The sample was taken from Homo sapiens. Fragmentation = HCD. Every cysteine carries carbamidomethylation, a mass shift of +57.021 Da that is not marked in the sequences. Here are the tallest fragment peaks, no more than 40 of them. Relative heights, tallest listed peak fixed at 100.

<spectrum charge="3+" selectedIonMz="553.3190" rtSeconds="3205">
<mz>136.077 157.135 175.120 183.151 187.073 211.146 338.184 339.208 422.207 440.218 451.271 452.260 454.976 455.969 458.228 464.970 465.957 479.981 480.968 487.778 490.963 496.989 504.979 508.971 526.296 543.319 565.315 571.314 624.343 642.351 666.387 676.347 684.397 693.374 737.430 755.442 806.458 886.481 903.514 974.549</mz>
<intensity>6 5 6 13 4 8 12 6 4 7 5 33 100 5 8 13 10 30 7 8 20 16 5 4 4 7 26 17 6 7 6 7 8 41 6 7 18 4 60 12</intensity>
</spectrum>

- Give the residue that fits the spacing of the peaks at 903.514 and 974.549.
  That is a gap of 71.035, so it matches alanine (A) (residue mass 71.037).

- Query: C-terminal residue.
  The residue is arginine (R).

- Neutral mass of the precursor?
  1656.935 Da. Working: subtract the proton mass 1.00728 from the m/z, then multiply by 3.

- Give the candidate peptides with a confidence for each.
  LGGTEILAPLQNIYR
Certainty: 0.99

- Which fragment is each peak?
  imm(Y) at 136.077; y1 at 175.120; internal PL-CO at 183.151; internal PL at 211.146; y2 at 338.184; internal PLQ at 339.208; b5-H2O at 440.218; y3 at 451.271; y7²⁺ at 452.260; b5 at 458.228; y8²⁺ at 487.778; a6 at 543.319; y4 at 565.315; b6 at 571.314; b7-H2O at 666.387; y5-NH3 at 676.347; b7 at 684.397; y5 at 693.374; b8-H2O at 737.430; b8 at 755.442; y6 at 806.458; y7-NH3 at 886.481; y7 at 903.514; y8 at 974.549

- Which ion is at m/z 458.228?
  m/z 458.228 = b5; the first 5 residues (LGGTE), charge 1+.

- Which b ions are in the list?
  b5, b6, b7 and b8.

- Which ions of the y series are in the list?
  y1, y2, y3, y4, y5, y6, y7 and y8.

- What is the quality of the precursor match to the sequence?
  Since the calculated m/z is 553.3139, the error works out to +9.2 ppm.